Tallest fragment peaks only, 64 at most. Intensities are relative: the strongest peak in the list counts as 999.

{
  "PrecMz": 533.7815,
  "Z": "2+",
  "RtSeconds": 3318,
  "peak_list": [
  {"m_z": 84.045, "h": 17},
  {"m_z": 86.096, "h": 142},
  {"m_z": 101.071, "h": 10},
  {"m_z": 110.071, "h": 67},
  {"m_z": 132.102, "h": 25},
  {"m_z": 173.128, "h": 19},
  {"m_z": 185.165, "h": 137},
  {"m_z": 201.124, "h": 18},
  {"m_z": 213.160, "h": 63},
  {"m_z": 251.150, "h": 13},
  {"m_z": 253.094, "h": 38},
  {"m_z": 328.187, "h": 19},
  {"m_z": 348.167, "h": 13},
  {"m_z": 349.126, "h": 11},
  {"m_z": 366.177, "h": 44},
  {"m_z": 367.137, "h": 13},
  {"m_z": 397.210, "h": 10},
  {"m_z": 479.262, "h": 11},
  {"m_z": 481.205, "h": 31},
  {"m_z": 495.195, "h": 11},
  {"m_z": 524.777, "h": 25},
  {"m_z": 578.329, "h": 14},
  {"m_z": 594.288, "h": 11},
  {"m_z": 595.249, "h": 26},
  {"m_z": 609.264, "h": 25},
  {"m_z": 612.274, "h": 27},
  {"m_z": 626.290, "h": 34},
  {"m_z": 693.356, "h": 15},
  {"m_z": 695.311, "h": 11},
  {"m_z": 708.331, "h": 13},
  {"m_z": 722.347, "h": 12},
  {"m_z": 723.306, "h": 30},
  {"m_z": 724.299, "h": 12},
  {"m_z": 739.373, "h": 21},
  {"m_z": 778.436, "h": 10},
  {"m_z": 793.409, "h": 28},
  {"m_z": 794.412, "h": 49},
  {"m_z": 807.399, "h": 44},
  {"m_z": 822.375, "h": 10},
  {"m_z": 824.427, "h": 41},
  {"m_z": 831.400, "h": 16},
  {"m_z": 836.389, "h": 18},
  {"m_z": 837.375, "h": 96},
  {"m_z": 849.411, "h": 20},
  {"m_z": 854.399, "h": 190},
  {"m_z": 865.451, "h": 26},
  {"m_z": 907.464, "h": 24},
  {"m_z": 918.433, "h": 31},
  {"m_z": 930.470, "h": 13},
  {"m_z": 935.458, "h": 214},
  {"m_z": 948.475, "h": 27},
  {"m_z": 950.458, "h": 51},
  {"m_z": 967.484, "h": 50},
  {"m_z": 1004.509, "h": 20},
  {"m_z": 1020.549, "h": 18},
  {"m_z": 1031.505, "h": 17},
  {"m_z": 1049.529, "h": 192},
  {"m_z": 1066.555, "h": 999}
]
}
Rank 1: VLDIHDNQL
Reliability: uncertain
Runners-up: VLDLHDNQL - uncertain
I/L variants: identical fragment masses.
Precursor neutral mass: 1065.548 Da
Assignments (first sequence): 1066.555 [p], 935.458 [b_8], 854.399 [y_7], 86.096 [imm(L/I)], 185.165 [a_2], 837.375 [y_7-NH3], 110.071 [imm(H)], 213.160 [b_2], 950.458 [y_8-NH3], 967.484 [y_8], 807.399 [b_7], 366.177 [internal-DIH], 253.094 [internal-HD], 626.290 [y_5], 918.433 [b_8-NH3], 481.205 [internal-DIHD], 524.777 [p-H2O++], 609.264 [y_5-NH3], 132.102 [y_1], 907.464 [a_8], 739.373 [y_6], 328.187 [b_3], 836.389 [y_7-H2O], 84.045 [imm(Q-NH3)], 693.356 [b_6], 578.329 [b_5], 367.137 [internal-HDN], 251.150 [internal-IH], 722.347 [y_6-NH3], 495.195 [internal-HDNQ], 479.262 [internal-LDIH], 101.071 [imm(Q)]

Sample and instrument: Organism(s): Homo sapiens. Recorded for this sample: run type: fraction series; strain: SK-N-MC expressing HLA-A*02:01; material: cells; health: Ewing sarcoma; treatment: untreated; extract: HLA class I peptides (bb7.2 immunoprecipitation); fraction: 8. The workflow contained no protease digestion step. Which instrument? Orbitrap Fusion.